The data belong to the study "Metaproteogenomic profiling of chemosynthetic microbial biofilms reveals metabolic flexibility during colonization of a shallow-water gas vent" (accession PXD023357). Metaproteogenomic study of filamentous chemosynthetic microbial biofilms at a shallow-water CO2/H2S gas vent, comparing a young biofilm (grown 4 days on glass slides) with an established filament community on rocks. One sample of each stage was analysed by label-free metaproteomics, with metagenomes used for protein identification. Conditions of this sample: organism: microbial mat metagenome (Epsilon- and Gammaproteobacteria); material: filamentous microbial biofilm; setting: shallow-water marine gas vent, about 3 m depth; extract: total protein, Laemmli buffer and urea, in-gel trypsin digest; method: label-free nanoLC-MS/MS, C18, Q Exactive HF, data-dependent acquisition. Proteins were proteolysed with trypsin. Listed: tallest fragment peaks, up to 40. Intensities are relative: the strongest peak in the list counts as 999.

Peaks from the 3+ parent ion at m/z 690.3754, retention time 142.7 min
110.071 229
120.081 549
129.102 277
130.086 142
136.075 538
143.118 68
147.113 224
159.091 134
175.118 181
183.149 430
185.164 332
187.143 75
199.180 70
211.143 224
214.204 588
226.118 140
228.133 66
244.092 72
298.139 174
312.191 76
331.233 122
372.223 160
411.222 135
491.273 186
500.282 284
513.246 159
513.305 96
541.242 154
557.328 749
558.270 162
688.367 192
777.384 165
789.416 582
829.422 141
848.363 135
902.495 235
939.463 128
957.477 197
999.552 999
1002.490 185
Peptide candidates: not identified
Observed mass: 2068.104 Da